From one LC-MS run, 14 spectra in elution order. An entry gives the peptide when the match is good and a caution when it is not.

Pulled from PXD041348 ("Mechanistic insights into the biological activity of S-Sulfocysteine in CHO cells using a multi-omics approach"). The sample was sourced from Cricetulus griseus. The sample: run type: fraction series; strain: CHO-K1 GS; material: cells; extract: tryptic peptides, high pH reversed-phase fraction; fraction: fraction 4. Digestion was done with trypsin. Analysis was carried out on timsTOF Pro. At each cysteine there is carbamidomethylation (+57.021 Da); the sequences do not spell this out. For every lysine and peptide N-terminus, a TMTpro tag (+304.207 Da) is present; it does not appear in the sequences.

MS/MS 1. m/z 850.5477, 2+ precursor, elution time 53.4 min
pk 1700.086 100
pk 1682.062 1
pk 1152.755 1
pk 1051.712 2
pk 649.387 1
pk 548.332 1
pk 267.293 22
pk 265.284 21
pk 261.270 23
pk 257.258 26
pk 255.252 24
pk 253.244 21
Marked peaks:
1051.712,y4
1152.755,y5
548.332,b3
649.387,b4
1700.086,p
Match: ATATPAKK
Probability: 0.90
Modified residues: only the fixed ones; Theoretical neutral mass: 1699.0814 Da; Intensity explained: 43%

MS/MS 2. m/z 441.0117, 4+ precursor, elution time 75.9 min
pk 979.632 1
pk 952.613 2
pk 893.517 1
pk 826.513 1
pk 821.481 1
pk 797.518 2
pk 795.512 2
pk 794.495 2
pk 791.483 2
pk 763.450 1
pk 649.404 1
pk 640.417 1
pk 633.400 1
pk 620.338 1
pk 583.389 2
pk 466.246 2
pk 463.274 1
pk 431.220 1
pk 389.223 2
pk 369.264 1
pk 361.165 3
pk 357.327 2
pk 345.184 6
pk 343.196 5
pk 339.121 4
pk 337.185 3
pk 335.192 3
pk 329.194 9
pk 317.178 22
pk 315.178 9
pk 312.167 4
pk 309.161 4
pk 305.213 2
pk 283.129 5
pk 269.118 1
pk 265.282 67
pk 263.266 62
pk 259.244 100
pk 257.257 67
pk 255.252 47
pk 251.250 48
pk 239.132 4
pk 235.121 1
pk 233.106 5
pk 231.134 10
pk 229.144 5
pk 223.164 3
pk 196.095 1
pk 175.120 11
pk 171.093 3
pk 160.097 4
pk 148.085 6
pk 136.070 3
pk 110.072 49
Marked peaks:
175.120,y1
329.194,y3
466.246,y4
369.264,b1^2
312.167,y3-NH3
952.613,a3
110.072,H immonium
305.213,whole tag
Match: KGWALMHPGR
Probability: 0.90
Modified residues: only the fixed ones; Theoretical neutral mass: 1760.0165 Da; Intensity explained: 13%

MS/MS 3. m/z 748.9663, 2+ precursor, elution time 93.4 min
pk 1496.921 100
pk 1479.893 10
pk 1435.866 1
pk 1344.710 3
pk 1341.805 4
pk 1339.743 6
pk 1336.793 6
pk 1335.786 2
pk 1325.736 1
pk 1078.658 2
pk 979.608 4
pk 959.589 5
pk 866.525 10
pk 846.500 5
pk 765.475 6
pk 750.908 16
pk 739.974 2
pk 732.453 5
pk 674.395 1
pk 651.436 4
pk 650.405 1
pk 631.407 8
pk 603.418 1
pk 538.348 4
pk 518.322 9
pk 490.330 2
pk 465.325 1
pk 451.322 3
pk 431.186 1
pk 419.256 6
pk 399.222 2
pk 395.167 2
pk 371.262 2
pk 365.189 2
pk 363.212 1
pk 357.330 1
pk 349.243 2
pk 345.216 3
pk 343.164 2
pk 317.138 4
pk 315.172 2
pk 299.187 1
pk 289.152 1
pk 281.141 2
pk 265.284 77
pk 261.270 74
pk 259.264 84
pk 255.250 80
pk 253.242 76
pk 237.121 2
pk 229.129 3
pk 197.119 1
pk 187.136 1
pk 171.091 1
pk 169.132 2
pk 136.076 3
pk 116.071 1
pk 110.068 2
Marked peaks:
451.322,y1
538.348,y2
651.436,y3
765.475,y4
866.525,y5
979.608,y6
1078.658,y7
419.256,b1
518.322,b2
631.407,b3
732.453,b4
846.500,b5
959.589,b6
490.330,a2
603.418,a3
739.974,p-H2O^2
1496.921,p
Match: NVITNLSK
Probability: 0.90
Modified residues: only the fixed ones; Theoretical neutral mass: 1495.9219 Da; Intensity explained: 26%

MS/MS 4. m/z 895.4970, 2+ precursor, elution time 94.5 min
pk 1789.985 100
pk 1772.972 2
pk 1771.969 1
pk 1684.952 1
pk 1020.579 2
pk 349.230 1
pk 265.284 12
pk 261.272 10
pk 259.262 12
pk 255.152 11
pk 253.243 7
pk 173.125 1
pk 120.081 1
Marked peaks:
1020.579,b8
1789.985,p
120.081,F immonium
Match: GAAQAGFLPGSTGVPR
Probability: 0.60

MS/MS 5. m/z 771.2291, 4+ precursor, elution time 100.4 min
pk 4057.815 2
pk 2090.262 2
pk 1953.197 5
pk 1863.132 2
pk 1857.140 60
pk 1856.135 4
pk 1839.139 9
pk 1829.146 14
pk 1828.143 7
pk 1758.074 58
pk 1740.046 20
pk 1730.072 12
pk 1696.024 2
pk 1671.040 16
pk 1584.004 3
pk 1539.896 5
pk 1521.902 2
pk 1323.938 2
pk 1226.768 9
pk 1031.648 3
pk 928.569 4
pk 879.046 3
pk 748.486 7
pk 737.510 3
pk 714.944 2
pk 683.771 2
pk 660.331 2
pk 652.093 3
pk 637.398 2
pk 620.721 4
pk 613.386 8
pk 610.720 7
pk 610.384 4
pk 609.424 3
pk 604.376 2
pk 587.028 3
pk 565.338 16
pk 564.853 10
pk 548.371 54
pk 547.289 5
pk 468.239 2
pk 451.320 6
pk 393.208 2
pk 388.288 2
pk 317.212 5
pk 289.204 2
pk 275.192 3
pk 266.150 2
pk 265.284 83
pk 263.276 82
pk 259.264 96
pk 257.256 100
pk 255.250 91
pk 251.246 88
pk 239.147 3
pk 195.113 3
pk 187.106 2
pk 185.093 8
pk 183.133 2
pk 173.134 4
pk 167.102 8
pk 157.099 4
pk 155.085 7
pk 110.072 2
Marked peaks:
451.320,y1
548.371,y2
748.486,y4
1031.648,y7
564.853,y8^2
613.386,y9^2
737.510,b1
1584.004,b6
1671.040,b7
1758.074,b8
1857.140,b9
604.376,y9-H2O^2
1740.046,b8-H2O
1839.139,b9-H2O
1730.072,a8
1829.146,a9
Match: KKPGPYSSVPPPSVSLPK
Probability: 0.99
Modified residues: only the fixed ones; Theoretical neutral mass: 3080.8744 Da; Intensity explained: 29%

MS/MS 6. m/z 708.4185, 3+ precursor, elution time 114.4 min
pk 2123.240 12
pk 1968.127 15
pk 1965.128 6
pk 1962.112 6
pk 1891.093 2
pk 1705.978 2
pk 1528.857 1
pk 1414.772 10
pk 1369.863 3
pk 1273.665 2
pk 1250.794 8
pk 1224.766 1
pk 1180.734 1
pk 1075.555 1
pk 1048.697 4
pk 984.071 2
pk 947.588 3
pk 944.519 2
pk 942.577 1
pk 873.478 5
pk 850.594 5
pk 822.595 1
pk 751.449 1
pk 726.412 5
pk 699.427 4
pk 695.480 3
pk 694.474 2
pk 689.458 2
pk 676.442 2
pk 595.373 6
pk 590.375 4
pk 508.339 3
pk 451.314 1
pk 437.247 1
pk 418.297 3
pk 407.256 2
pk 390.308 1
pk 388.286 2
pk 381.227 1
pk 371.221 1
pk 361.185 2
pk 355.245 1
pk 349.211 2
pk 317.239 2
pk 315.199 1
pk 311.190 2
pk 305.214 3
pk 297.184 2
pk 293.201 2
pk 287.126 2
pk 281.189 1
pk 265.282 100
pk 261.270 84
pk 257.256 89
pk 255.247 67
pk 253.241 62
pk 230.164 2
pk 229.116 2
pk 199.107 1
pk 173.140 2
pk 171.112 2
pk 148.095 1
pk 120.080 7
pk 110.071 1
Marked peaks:
451.314,y1
508.339,y2
595.373,y3
726.412,y4
873.478,y5
437.247,y5^2
944.519,y6
1075.555,y7
1273.665,y9
1705.978,y10
418.297,b1
850.594,b2
1048.697,b4
590.375,b5^2
1250.794,b6
699.427,b7^2
390.308,a1
822.595,a2
2123.240,p
120.080,F immonium
305.214,whole tag
Match: LKPTMAFMSGK
Probability: 0.90
Modified residues: only the fixed ones; Theoretical neutral mass: 2122.2464 Da; Intensity explained: 14%

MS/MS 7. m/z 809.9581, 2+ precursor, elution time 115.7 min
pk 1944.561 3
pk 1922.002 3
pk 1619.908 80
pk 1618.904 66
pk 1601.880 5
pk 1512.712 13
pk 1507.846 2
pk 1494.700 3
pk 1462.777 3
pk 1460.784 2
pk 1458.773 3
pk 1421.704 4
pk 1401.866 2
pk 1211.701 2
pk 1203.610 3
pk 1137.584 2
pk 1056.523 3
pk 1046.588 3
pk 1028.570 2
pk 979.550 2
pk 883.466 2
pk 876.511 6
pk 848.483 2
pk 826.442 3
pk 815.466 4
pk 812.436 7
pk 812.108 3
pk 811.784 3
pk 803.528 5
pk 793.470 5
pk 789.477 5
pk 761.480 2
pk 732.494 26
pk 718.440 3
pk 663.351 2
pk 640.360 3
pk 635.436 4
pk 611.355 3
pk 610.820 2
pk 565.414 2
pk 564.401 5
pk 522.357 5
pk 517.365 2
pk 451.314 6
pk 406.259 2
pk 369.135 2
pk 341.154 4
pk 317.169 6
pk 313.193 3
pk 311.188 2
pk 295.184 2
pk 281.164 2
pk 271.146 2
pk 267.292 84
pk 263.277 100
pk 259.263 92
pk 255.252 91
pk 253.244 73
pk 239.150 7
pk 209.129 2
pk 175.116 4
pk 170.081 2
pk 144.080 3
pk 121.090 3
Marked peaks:
451.314,y1
564.401,y2
793.470,y5
979.550,y6
406.259,b1
640.360,b3
826.442,b4
883.466,b5
718.440,y4-H2O
1618.904,p
1619.908,p+i
Match: TSFWGGDLK
Probability: 0.90
Modified residues: only the fixed ones; Theoretical neutral mass: 1617.9012 Da; Intensity explained: 22%

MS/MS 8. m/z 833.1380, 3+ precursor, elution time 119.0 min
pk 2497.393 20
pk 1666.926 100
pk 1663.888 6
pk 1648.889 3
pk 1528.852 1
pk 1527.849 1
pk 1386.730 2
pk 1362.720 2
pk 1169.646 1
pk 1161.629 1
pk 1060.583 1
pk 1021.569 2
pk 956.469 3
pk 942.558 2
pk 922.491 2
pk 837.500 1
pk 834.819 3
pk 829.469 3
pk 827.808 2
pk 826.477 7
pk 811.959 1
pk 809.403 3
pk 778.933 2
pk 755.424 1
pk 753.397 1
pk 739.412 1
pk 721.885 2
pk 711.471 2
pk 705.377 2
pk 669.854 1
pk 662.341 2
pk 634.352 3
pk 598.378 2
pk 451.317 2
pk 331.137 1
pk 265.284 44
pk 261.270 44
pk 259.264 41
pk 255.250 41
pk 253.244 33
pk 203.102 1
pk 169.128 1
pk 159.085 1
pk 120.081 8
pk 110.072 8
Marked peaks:
451.317,y1
829.469,y4
942.558,y5
662.341,b3
809.403,b4
922.491,b5
1021.569,b6
721.885,b10^2
634.352,a3
2497.393,p
110.072,H immonium
120.081,F immonium
Match: NNEFIVIHNGIITNYK
Probability: 0.90
Modified residues: only the fixed ones; Theoretical neutral mass: 2496.3986 Da; Intensity explained: 14%

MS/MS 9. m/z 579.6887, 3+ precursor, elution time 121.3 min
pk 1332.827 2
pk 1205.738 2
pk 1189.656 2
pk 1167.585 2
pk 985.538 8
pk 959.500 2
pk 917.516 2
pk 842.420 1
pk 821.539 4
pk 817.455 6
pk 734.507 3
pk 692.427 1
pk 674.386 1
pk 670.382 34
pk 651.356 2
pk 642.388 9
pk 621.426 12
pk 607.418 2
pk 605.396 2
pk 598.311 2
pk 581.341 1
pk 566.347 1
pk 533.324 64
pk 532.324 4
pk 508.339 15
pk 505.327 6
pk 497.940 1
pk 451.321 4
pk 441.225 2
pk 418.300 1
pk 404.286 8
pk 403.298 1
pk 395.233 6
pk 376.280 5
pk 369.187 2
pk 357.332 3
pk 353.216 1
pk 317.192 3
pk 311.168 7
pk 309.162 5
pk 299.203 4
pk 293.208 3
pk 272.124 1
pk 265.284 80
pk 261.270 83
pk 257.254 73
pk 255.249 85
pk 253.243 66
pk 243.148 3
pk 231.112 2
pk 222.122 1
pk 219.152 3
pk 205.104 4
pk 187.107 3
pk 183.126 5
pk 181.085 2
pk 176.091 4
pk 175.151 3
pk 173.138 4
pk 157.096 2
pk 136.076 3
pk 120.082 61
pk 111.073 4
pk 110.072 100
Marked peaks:
451.321,y1
508.339,y2
621.426,y3
734.507,y4
821.539,y5
404.286,b1
533.324,b2
670.382,b3
817.455,b4
985.538,b6-H2O
505.327,a2
642.388,a3
110.072,H immonium
120.082,F immonium
Match: VEHFVSILGK
Probability: 0.99
Modified residues: only the fixed ones; Theoretical neutral mass: 1736.0482 Da; Intensity explained: 40%

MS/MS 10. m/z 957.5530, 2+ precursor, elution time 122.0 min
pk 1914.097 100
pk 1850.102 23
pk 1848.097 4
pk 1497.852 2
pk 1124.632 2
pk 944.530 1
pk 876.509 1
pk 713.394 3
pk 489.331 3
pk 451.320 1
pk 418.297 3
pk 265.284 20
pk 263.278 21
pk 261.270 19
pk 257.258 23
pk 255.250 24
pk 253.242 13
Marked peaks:
451.320,y1
1124.632,y7
713.394,y10^2
418.297,b1
489.331,b2
1914.097,p
Match: LAPGFNAEM(+15.99)IVK
Probability: 0.90
Modified residues: oxidation on M9; Theoretical neutral mass: 1913.0942 Da; Intensity explained: 42%

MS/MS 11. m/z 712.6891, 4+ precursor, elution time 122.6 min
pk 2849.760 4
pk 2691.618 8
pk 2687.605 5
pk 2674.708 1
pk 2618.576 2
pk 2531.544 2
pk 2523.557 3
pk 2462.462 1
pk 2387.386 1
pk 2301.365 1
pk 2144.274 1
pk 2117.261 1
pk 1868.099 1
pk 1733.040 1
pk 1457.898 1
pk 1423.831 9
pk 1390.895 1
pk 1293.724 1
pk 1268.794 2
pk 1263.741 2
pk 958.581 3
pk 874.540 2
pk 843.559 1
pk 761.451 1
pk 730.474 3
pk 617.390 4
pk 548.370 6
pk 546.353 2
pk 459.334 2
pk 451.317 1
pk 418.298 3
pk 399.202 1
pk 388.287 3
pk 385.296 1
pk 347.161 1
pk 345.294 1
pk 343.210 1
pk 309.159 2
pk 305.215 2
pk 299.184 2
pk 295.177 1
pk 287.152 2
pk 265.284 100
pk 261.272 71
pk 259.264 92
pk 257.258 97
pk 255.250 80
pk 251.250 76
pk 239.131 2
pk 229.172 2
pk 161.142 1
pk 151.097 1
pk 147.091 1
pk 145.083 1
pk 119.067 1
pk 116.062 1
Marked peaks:
451.317,y1
548.370,y2
418.298,b1
546.353,b2
617.390,b3
730.474,b4
843.559,b5
958.581,b6
1390.895,b7
305.215,whole tag
Match: IQALLDKYNAEKPK
Probability: 0.90
Modified residues: only the fixed ones; Theoretical neutral mass: 2846.7376 Da; Intensity explained: 4%

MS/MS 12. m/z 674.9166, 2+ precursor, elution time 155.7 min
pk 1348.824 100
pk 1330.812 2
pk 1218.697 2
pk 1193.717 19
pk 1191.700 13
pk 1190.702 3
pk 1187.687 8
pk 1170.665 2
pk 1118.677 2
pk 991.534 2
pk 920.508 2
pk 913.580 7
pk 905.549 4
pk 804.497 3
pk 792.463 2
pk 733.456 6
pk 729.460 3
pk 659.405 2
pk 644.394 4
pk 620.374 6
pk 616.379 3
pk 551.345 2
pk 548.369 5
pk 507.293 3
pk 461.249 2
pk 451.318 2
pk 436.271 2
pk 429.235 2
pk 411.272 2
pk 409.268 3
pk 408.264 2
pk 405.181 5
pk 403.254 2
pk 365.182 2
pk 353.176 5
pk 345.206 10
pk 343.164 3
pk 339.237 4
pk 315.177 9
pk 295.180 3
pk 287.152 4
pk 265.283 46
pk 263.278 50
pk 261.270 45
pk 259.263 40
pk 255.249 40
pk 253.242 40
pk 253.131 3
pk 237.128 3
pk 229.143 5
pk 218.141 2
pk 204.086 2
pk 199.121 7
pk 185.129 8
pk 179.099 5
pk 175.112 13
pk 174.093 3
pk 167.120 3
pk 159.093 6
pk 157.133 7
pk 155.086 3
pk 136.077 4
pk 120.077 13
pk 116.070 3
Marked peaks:
616.379,y6
729.460,y7
913.580,y9
507.293,b2
620.374,b3
733.456,b4
804.497,b5
905.549,b6
408.264,a1
1348.824,p
Match: MALLATVLGR
Probability: 0.90
Modified residues: only the fixed ones; Theoretical neutral mass: 1347.8233 Da; Intensity explained: 22%

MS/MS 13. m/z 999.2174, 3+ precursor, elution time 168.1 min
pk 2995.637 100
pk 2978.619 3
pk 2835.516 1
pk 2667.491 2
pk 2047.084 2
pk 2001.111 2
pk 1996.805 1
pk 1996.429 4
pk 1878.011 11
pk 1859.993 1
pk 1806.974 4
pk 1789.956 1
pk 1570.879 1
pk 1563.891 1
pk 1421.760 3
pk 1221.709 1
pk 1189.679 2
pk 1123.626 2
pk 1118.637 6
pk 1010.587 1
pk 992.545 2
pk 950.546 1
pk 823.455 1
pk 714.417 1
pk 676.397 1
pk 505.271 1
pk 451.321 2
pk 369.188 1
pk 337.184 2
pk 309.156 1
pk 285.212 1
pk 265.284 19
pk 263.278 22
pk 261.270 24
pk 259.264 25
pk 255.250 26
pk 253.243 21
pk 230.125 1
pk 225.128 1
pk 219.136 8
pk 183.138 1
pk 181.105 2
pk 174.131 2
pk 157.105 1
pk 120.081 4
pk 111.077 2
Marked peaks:
451.321,y1
950.546,y6
1118.637,y8
1189.679,y9
823.455,y13^2
1123.626,b7
1806.974,b13
1878.011,b14
992.545,b6-H2O
1789.956,b13-NH3
1859.993,b14-H2O
2995.637,p
120.081,F immonium
Match: VFTTQELVQAFTHAPAALEADK
Probability: 0.90
Modified residues: only the fixed ones; Theoretical neutral mass: 2994.6312 Da; Intensity explained: 42%

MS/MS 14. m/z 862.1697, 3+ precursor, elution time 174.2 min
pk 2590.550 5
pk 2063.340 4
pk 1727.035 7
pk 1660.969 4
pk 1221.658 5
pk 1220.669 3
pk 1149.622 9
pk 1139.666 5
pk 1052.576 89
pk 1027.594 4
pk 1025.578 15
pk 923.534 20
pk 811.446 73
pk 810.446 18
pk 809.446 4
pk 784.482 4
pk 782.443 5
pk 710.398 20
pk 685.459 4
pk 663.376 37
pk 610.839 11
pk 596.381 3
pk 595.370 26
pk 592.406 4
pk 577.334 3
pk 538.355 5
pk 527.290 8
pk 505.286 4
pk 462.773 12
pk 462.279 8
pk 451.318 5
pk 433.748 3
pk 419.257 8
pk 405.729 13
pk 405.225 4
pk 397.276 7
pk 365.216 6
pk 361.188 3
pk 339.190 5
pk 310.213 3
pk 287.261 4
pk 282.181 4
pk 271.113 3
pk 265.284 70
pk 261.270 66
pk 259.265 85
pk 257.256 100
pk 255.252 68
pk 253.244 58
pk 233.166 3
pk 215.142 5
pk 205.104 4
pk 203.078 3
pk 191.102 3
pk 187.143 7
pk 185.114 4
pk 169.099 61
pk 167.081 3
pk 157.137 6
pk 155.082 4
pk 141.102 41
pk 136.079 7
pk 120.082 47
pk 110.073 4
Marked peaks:
451.318,y1
538.355,y2
595.370,y3
710.398,y4
811.446,y5
462.773,y6^2
1025.578,y7
419.257,b1
663.376,b3
810.446,b4
923.534,b5
1052.576,b6
1149.622,b7
1220.669,b8
1660.969,b12
282.181,PAI internal
120.082,F immonium
Match: NPFFLEPAIIITITDGSK
Probability: 0.99
Modified residues: only the fixed ones; Theoretical neutral mass: 2583.4809 Da; Intensity explained: 35%